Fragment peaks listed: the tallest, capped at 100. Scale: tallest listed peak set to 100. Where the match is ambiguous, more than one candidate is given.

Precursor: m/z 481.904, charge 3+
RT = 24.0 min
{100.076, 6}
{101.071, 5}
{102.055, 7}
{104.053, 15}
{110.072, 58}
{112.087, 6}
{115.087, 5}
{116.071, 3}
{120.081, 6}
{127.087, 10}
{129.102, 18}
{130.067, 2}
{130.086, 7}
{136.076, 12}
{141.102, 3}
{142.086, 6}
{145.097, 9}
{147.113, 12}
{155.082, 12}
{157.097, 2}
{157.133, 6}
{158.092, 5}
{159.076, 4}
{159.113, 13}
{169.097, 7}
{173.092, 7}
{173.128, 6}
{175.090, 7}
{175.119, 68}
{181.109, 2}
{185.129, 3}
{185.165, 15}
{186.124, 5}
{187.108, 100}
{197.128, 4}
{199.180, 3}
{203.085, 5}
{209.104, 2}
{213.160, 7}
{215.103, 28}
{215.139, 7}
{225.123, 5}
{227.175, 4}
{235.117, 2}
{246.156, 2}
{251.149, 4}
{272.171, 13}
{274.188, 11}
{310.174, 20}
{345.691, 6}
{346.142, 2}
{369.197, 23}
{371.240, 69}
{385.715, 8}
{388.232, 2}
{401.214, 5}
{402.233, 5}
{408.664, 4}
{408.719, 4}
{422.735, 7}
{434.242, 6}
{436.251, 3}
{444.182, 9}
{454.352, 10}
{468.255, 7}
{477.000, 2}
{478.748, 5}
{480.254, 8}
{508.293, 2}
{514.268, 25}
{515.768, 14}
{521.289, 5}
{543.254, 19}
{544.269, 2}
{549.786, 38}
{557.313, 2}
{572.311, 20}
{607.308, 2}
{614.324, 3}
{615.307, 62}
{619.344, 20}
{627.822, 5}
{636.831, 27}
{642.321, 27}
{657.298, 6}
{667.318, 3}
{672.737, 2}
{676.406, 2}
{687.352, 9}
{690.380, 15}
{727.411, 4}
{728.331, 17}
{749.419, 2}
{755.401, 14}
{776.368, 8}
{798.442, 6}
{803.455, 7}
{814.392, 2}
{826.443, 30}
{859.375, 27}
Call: DVMAAGEQRDPVR - 0.99
Elemental formula: C58H98N20O21S
Matched intensity: 39%
Bond coverage: 8 of 12
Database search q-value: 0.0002
Protein: ATP/GTP binding protein (FRAAL1710, Q0RQ14)
Taxon: Frankia alni
Ions assigned: 101.071 = Imm-Q; 102.055 = Imm-E; 104.053 = Imm-M; 112.087 = Imm-R-NH3; 158.092 = y1-NH3+; 175.119 = y1+; 186.124 = y3++; 187.108 = a2+; 215.103 = b2+; 274.188 = y2+; 346.142 = b3+; 371.240 = y3+; 385.715 = y6++; 468.255 = y4-H2O+; 478.748 = y8++; 514.268 = y9++; 549.786 = y10++; 615.307 = y11++
Probably mixed in: GRDDVVLAHLGHR, charge 3, m/z 482.27; its peaks: 369.197 = y3+; 444.182 = b4+; 543.254 = b5+; 619.344 = y5+; 642.321 = b6+; 690.380 = y6+; 755.401 = b7+; 826.443 = b8+

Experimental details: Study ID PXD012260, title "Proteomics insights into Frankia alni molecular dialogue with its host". The analysed material came from Frankia alni ACN14a. Sample details: strain: ACN14a. The protease here was trypsin. Instrument | Q Exactive.